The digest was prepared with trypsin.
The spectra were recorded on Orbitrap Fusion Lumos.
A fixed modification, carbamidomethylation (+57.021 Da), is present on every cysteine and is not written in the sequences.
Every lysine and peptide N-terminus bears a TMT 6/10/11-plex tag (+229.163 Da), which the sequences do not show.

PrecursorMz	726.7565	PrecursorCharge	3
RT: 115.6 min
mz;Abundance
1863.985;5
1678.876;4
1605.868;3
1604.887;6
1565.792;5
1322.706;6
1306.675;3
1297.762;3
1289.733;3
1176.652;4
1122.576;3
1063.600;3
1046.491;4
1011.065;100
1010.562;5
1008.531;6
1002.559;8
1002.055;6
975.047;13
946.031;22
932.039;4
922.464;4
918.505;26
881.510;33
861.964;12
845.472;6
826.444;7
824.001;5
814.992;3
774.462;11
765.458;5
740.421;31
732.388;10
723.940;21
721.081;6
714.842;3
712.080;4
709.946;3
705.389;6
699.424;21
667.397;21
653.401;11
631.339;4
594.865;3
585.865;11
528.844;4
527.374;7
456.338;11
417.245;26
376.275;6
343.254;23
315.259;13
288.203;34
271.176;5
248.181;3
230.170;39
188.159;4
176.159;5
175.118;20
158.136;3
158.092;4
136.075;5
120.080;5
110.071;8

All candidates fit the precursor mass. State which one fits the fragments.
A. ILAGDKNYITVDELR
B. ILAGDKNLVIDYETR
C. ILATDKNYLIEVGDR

Final answer: A, ILAGDKNYITVDELR. Matches (b and y ions) = 24 for A, 14 for B and 8 for C.

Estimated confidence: 0.99
Matched peaks: 136.075 immonium Y, 158.092 y1-NH3, 175.118 y1, 230.170 whole tag, 271.176 y2-NH3, 288.203 y2, 315.259 a1, 343.254 b1, 417.245 y3, 456.338 b2, 527.374 b3, 528.844 b6^2+, 585.865 b7^2+, 631.339 y5, 667.397 b8^2+, 699.424 b5, 721.081 p-NH3^3+, 723.940 b9^2+, 732.388 y6, 740.421 y10^2+, 765.458 b10-H2O^2+, 774.462 b10^2+, 814.992 b11-H2O^2+, 824.001 b11^2+, 826.444 y12^2+, 845.472 y7, 861.964 y13^2+, 881.510 b12^2+, 918.505 y14^2+, 946.031 b13^2+, 1008.531 y8, 1122.576 y9